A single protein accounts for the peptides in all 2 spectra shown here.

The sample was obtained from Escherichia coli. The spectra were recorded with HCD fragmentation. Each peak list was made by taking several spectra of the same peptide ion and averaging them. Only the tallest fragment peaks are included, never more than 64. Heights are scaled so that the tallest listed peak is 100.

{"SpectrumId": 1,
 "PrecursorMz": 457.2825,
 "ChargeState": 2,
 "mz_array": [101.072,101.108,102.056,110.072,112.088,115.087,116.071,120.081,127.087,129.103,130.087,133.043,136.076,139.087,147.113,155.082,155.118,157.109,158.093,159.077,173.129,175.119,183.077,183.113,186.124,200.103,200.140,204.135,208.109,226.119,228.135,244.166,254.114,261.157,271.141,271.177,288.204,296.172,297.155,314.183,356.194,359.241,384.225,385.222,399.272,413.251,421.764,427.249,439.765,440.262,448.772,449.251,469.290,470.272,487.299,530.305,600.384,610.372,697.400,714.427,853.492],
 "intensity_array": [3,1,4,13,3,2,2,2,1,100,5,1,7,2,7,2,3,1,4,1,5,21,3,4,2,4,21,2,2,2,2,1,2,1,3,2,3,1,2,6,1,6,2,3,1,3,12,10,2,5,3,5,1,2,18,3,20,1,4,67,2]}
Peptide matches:
- AKNIQAIR (99%)
Ion assignments: y1 = 175.119 | y2 = 288.204 | y3 = 359.241 | y4 = 487.299 | y5 = 600.384 | y6 = 714.427 | y7++ = 421.764 | b2 = 200.140 | b3 = 314.183 | y1-H2O = 157.109 | y1-NH3 = 158.093 | y2-NH3 = 271.177 | y4-H2O = 469.290 | y4-NH3 = 470.272 | y6-NH3 = 697.400 | y7-NH3++ = 413.251 | b2-NH3 = 183.113 | b3-H2O = 296.172 | b3-NH3 = 297.155 | precursor-NH3++ = 448.772 | int. QA = 200.103 | int. NI = 228.135 | int. NIQ = 356.194 | imm Q = 101.072 | imm K = 101.108 | imm R-NH3 = 112.088

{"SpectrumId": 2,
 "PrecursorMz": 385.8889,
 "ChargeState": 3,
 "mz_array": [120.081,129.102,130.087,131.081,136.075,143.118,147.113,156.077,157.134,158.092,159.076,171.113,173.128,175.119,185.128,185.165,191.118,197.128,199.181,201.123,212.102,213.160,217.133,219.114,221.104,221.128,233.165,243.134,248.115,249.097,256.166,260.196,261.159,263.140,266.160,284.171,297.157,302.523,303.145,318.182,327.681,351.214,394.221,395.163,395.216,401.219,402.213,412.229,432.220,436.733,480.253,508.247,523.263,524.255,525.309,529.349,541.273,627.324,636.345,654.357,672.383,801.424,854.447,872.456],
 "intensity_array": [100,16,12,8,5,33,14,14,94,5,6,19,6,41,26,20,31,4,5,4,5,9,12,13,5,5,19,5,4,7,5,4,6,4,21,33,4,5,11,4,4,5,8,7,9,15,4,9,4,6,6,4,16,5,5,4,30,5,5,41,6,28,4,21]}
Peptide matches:
- ALVAFLEQHK (99%)
Ion assignments: y1 = 147.113 | y2 = 284.171 | y3 = 412.229 | y4 = 541.273 | y5 = 654.357 | y5++ = 327.681 | y6 = 801.424 | y6++ = 401.219 | y7++ = 436.733 | b2 = 185.128 | y1-H2O = 129.102 | y1-NH3 = 130.087 | y2-H2O = 266.160 | y3-H2O = 394.221 | y4-H2O = 523.263 | y5-H2O = 636.345 | a2 = 157.134 | int. VA-CO = 143.118 | int. VA = 171.113 | int. LV-CO = 185.165 | int. AF-CO = 191.118 | int. LV = 213.160 | int. AF = 219.114 | int. FL-CO = 233.165 | int. LE = 243.134 | int. FL = 261.159 | int. VAF = 318.182 | int. EQH = 395.163 | int. LEQH = 508.247 | imm F = 120.081

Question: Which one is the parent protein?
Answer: Histidine--tRNA ligase (hisS, P60906).

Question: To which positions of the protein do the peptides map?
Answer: AKNIQAIR (2-9), ALVAFLEQHK (180-189).

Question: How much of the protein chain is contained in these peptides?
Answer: Together they cover 18 out of 424 residues (4%).